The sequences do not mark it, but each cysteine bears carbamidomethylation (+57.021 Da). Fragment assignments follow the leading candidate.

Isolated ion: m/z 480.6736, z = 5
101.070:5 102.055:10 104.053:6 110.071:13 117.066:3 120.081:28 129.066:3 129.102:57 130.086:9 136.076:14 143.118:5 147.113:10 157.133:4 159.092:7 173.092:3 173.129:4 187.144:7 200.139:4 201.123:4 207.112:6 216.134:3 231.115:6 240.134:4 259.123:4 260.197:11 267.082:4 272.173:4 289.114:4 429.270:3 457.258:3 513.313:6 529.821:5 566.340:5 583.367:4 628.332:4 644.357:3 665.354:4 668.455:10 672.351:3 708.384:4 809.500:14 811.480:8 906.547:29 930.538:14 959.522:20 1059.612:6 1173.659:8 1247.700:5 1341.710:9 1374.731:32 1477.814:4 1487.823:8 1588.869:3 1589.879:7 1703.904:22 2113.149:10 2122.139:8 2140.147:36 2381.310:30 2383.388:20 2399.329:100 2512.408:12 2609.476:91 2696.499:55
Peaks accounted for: y1 +K 147.113; y2 +L 260.197; y8 930.538; y9++ +K 529.821; y10 +D 1173.659; y11++ +N 644.357; y12 +S 1374.731; y13 +L 1487.823; y14 +T 1588.869; y15 +D 1703.904; b5 583.367; b7 +LD 811.480; b9++ +TL 513.313; b12 +SND 1341.710; b19 2140.147; y1-H2O 129.102; y1-NH3 130.086; y8-NH3++ 457.258; b5-NH3 566.340; b19-H2O 2122.139; a2 157.133; precursor 2399.329; imm(Q) 101.070; imm(E) 102.055
Best hit: ALRKNLDTLSNDKGRLQSELK - 99%
Elemental formula: C101H179N33O34
Monoisotopic mass: 2398.3292 Da
Mass error: +1.0 ppm
Taxon: Mus musculus
Observed mass: 2398.332 Da
Residues the ladder does not order: A1-N5, G14-E19

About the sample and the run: The analysed material came from Mus musculus. No protease step here; the peptides were measured undigested. Spectrometer: Q Exactive.